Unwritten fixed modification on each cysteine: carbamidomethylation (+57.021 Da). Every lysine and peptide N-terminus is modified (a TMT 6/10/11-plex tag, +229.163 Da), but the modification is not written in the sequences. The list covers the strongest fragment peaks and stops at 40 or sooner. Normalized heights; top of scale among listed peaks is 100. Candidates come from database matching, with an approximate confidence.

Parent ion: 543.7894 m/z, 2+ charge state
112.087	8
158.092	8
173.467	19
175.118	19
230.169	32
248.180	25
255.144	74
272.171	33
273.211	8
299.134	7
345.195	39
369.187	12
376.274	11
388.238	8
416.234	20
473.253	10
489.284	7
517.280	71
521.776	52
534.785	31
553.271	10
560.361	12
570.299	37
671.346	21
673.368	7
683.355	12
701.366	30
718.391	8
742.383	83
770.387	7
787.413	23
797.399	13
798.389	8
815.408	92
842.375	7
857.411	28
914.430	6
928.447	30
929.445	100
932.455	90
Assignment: DATPSNPR (confidence 99%)
PTMs: only the fixed ones; Calculated monoisotopic mass: 1085.5668 Da; Mass error: -2.4 ppm; Backbone bonds with an ion: 6 of 7; Observed mass: 1085.564 Da
Annotation:
112.087  R-17 immonium
158.092  y_1-17
175.118  y_1
230.169  cleaved tag
255.144  y_2-17
272.171  y_2
299.134  internal PSN
345.195  b_1
369.187  y_3-17
388.238  a_2
416.234  b_2
489.284  a_3
517.280  b_3
534.785  prec-18^2
553.271  y_5-17
570.299  y_5
671.346  y_6
673.368  a_5
683.355  b_5-18
701.366  b_5
742.383  y_7
787.413  a_6
797.399  b_6-18
798.389  b_6-17
815.408  b_6

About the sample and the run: The sample was prepared from Thermochaetoides thermophila. Proteins were digested with trypsin. Acquisition details: instrument Q Exactive Plus, fragmentation HCD.